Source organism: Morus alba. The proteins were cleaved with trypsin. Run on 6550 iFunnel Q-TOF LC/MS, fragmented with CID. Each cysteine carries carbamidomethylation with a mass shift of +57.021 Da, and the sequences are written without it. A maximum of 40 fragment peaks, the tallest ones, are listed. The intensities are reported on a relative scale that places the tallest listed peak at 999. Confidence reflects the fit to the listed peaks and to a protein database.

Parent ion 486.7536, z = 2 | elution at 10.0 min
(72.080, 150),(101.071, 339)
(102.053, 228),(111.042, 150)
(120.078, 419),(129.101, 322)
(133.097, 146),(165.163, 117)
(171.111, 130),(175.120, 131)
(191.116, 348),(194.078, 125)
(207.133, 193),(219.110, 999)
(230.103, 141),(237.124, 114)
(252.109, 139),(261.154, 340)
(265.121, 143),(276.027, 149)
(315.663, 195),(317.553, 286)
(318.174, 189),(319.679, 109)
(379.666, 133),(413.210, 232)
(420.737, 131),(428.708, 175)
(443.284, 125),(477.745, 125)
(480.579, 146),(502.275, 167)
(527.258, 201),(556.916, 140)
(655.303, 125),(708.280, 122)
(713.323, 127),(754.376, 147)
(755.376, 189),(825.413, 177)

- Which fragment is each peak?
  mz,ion
261.154,y2
527.258,y4
655.303,y5
754.376,y6
825.413,y7
413.210,y7(2+)
219.110,b2
318.174,b3
129.101,y1-H2O
191.116,a2
477.745,precursor-H2O(2+)
171.111,internal AV
252.109,internal HN
72.080,immonium V
101.071,immonium Q
102.053,immonium E
120.078,immonium F

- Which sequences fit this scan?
  - FAVQEHNK [90%]

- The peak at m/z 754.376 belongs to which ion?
  That peak, m/z 754.376, is y6: the last 6 residues (VQEHNK), charge 1+.

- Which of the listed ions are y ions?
  y2, y4, y5, y6 and y7.

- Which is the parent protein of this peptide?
  Cysteine proteinase inhibitor (L484_024003, W9RNY7, Morus notabilis), residues 60 to 67.

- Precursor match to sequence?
  The m/z should be 486.7485 in theory, so the error is +10.4 ppm.